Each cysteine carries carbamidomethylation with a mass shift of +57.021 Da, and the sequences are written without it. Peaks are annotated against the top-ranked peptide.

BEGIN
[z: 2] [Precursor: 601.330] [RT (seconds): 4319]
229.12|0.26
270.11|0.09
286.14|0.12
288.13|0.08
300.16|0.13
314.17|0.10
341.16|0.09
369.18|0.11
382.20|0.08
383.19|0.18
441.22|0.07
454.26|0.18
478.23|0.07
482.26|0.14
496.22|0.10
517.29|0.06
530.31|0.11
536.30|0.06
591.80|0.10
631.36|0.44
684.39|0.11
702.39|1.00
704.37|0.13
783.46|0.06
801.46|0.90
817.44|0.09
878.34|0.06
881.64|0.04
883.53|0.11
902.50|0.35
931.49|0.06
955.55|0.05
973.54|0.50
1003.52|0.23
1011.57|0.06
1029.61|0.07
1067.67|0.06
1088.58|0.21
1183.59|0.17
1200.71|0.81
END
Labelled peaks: [(229.12, "b2"), (300.16, "b3"), (383.19, "b4-H2O"), (482.26, "b5-H2O"), (530.31, "y5"), (631.36, "y6"), (684.39, "y7-H2O"), (702.39, "y7"), (783.46, "y8-H2O"), (801.46, "y8"), (902.50, "y9"), (955.55, "y10-H2O"), (973.54, "y10"), (1088.58, "y11")]
Ranked matches:
1. IDATVATNIAGR (prob. 0.99)
Elemental formula: C50H88N16O18
Calculated monoisotopic mass: 1200.6463 Da
Cleavages seen: 7 of 11
Neutral mass: 1200.645 Da
Residues the ladder does not order: N8-R12

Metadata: Material from Xenopus laevis was analysed. Recorded for this sample: material: chromatin immunoprecipitate from sperm nuclei replicated in egg extract; extract: formaldehyde cross-linked chromatin immunoprecipitation, in-gel tryptic digest. The peptides come from proteins digested with trypsin. The experiment used TripleTOF 4600 as its mass spectrometer.